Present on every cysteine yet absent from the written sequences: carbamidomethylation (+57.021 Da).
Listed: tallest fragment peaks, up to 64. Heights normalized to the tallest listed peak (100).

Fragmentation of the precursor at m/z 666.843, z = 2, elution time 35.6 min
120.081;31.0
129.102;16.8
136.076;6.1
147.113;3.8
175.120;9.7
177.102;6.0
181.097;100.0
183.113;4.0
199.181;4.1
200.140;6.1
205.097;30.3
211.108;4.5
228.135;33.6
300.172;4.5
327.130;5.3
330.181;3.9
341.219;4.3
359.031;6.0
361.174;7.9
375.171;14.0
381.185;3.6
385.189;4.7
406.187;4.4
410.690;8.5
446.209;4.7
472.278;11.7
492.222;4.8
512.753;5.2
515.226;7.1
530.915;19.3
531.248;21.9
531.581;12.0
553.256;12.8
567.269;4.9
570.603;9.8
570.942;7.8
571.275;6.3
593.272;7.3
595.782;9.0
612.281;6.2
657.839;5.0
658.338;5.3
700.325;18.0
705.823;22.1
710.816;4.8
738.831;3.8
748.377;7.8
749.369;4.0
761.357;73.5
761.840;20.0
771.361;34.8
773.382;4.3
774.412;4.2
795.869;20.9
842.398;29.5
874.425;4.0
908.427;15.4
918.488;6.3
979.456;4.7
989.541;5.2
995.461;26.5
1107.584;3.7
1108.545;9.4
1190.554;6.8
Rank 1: QSQAGIFEPLDK
Confidence: fairly high
Modified residues: none; Chemical formula: C59H93N15O20; Theoretical neutral mass: 1331.6721 Da; Intensity explained: 12%; Bond coverage: 5 of 11; Observed mass: 1331.671 Da
Assigned peaks: 120.081 [F immonium], 129.102 [y1-H2O], 147.113 [y1], 327.130 [b3-NH3], 472.278 [y4], 657.839 [prec-H2O^2+], 658.338 [prec-NH3^2+], 748.377 [y6], 918.488 [y8], 989.541 [y9]

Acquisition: For digestion, trypsin was used. The measurements used LTQ Orbitrap Elite as the mass spectrometer and HCD for fragmentation.